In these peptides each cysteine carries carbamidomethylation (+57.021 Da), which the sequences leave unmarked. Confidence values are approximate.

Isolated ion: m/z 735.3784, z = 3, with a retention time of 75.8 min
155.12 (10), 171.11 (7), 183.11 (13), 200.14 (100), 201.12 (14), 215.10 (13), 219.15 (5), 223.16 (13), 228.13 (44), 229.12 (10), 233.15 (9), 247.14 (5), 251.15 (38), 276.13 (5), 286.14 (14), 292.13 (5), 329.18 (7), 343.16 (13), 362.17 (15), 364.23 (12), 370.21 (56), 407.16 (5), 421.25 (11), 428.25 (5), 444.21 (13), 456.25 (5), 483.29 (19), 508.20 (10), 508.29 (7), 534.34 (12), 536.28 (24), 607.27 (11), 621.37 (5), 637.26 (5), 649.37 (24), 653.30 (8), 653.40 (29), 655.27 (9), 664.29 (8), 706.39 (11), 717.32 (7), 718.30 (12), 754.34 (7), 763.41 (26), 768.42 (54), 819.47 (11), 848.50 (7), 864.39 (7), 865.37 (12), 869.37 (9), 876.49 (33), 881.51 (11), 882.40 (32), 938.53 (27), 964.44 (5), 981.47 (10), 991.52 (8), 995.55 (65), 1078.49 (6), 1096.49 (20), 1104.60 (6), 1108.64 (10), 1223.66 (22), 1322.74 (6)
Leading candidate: NITDYGAFVDLGGIDGLLHIT
P(correct): 0.99
Modified residues: none; Molecular formula: C100H154N24O32; Monoisotopic mass: 2203.1161 Da; Share of listed intensity explained: 75%; Bond coverage: 16 of 20; Measured neutral mass: 2203.113 Da; Termini: one end was not made by the enzyme; Order not fixed by the main ion series: N1-I2, A7-F8, G16-L17, I20-T21
Peak labels:
233.15: y2
370.21: y3
483.29: y4
653.40: y6
768.42: y7
881.51: y8
938.53: y9
995.55: y10
1108.64: y11
1223.66: y12
1322.74: y13
228.13: b2
329.18: b3
444.21: b4
607.27: b5
664.29: b6
882.40: b8
981.47: b9
1096.49: b10
717.32: b7-H2O
718.30: b7-NH3
864.39: b8-H2O
865.37: b8-NH3
964.44: b9-NH3
1078.49: b10-H2O
200.14: a2
171.11: internal LG
201.12: internal DL-CO
215.10: internal VD
219.15: internal FV-CO
223.16: internal LH-CO
229.12: internal DL
247.14: internal FV
251.15: internal LH
276.13: internal GAF
286.14: internal DLG
292.13: internal YGA
343.16: internal DLGG
362.17: internal FVD
364.23: internal LLH
407.16: internal DYGA
421.25: internal GLLH

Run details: The biological source of the sample is Cupriavidus necator H16. Sample conditions: strain: H16 (DSM 428); genome: GCA_000009285.2; material: whole cells; setting: chemostat steady state; medium: minimal medium, ammonium limitation (fructose carbon source); dilution rate: 0.20 per hour. The proteins were cleaved with trypsin. Note that the data were acquired on Q Exactive HF with HCD fragmentation.